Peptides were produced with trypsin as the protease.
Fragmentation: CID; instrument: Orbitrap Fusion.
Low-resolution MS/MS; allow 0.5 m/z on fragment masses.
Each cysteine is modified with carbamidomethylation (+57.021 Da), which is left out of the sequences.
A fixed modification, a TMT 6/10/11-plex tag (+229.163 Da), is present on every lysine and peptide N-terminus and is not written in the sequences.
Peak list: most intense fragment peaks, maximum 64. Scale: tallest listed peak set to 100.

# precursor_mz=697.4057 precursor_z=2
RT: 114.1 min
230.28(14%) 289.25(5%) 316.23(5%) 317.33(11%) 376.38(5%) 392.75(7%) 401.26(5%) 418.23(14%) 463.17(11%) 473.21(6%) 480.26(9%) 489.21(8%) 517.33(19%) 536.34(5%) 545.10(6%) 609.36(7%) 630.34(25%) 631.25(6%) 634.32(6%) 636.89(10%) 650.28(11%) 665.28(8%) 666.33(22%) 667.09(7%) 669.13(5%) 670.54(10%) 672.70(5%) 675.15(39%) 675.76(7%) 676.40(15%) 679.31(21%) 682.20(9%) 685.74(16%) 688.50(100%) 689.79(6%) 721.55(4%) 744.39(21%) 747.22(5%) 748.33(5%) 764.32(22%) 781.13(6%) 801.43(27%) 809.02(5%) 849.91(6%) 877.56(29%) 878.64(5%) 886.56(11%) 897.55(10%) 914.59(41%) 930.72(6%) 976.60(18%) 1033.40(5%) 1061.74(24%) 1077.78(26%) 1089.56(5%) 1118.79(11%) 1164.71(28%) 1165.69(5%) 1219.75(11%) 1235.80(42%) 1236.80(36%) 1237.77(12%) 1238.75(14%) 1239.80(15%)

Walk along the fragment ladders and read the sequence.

A neutral mass of 1392.797 Da follows from the precursor at m/z 697.4057 with charge 2+.

From a start of water plus a proton (19.018), the y ions read from the C-terminal end:
y ion 480.26: +461.24 = unidentified residues
y ion 650.28: +170.02 = a mass that would fit A + V, or G + L/I
y ion 764.32: +114.04 = N
y ion 877.56: +113.24 = L/I
y ion 976.60: +99.04 = V
y ion 1077.78: +101.18 = T
The gap from the last y ion to the whole peptide (MH+) is 316.02, which corresponds to S with the terminal +229.16

With a proton (1.007) as the starting point, the b ladder from the N-terminus reads:
b1 317.33: +316.32 = S with the terminal +229.16
b2 418.23: +100.90 = T
b3 517.33: +99.10 = V
b4 630.34: +113.01 = L/I
b5 744.39: +114.05 = N
b6 801.43: +57.04 = G
b7 914.59: +113.16 = L/I
b8 1061.74: +147.15 = F
b9 1118.79: +57.05 = G
b10 1219.75: +100.96 = T
(MH+ - H2O) less the final b ion: 156.04 = R

Peptide match STVLNGLFGTR; calc. mass 1392.793 Da. The steps do not tell L from I, so the letters chosen there are not shown by the ladders.

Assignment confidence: 99%
Identified fragments: 688.50 is precursor-H2O++; 914.59 is b7+; 877.56 is y8+; 801.43 is b6+; 1077.78 is y10+; 630.34 is b4+; 1061.74 is b8+; 764.32 is y7+; 744.39 is b5+; 517.33 is b3+; 976.60 is y9+; 418.23 is b2+; 1219.75 is b10+; 886.56 is a7+; 317.33 is b1+; 1118.79 is b9+; 463.17 is y4-NH3+; 650.28 is y6+; 897.55 is b7-NH3+; 480.26 is y4+; 489.21 is a3+ or y9++; 631.25 is b4+ isotope; 878.64 is y8+ isotope; 289.25 is a1+; 316.23 is y3-NH3+